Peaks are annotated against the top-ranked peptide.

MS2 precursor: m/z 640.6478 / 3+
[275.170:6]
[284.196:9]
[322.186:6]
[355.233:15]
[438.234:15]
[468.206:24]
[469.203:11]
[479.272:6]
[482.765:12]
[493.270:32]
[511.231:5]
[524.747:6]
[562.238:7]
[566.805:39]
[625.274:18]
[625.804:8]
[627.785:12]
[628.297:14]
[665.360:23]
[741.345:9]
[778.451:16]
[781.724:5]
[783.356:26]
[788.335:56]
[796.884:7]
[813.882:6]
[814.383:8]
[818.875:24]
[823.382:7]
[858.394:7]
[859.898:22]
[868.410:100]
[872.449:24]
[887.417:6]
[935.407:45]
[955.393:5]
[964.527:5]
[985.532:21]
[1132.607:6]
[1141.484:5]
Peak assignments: {"y15^2": 868.410, "y6": 788.335, "y7": 935.407, "y13^2": 783.356, "y14^2": 818.875, "b9": 872.449, "y7^2": 468.206, "y15-NH3^2": 859.898, "b10": 985.532, "y5": 625.274, "b4": 355.233, "b3": 284.196, "y8^2": 524.747, "b11": 1132.607, "y4": 511.231}
Candidate: AIVAPSFADIFYNNCFK 99%
Error: -3.7 ppm; Explained intensity: 59%; Bonds covered: 8 of 16; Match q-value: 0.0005; Neutral mass: 1918.922 Da; Order taken from the database: A1-I2, P5-D9, N14-K17

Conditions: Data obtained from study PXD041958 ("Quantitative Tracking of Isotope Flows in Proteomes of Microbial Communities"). Recorded for this sample: organism: acid mine drainage microbial community; material: biofilm; time: time point 0; setting: laboratory bioreactor, 40 °C, aerobic. Digestion enzyme: trypsin. The mass spectrometer used was LTQ Orbitrap Velos, with CID as the fragmentation method.